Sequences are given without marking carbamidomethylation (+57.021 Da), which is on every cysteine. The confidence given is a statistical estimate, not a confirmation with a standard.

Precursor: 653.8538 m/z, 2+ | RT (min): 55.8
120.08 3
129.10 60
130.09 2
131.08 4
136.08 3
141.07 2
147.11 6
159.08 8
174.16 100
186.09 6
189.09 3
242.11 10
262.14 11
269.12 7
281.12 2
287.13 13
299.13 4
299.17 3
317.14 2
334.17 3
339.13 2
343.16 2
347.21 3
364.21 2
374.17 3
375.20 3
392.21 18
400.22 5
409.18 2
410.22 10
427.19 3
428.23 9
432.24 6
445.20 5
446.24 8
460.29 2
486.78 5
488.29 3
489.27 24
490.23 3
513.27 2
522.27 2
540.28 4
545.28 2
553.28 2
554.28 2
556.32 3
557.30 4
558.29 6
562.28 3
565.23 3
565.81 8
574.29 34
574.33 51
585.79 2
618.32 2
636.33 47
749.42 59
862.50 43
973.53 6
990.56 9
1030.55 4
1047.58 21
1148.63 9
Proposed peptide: ASTGQIIFGGIDK [0.99]
Mods: none | Elemental formula: C58H95N15O19 | Precursor error: +0.1 ppm | Bonds covered: 10 of 12 | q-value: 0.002 | Protein's organism: Candida albicans | Cleavage: one end was not made by the enzyme | Stretches of unproven order: A1-S2, G10-I11
Identified fragments: 147.11 (y1); 262.14 (y2); 432.24 (y4); 489.27 (y5); 636.33 (y6); 749.42 (y7); 862.50 (y8); 990.56 (y9); 1047.58 (y10); 1148.63 (y11); 159.08 (b2); 317.14 (b4); 445.20 (b5); 558.29 (b6); 129.10 (y1-H2O); 130.09 (y1-NH3); 973.53 (y9-NH3); 486.78 (y9-H2O^2); 1030.55 (y10-NH3); 565.81 (y11-H2O^2); 141.07 (b2-H2O); 242.11 (b3-H2O); 299.13 (b4-H2O); 427.19 (b5-H2O); 540.28 (b6-H2O); 131.08 (a2); 186.09 (GQ internal); 189.09 (ST internal); 269.12 (TGQ-H2O internal); 287.13 (TGQ internal); 299.17 (GQI internal); 343.16 (GGID internal); 374.17 (STGQ internal); 375.20 (IFGG internal); 400.22 (TGQI internal); 120.08 (immonium F)

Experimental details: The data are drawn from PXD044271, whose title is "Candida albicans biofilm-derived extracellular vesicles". Sample origin: Candida albicans. Conditions of this sample: strain: SC5314; material: biofilm-derived extracellular vesicles; medium: RPMI 1640 with HEPES; time: 48 h biofilm growth. Digestion was done with trypsin. The experiment used Q Exactive HF as its mass spectrometer.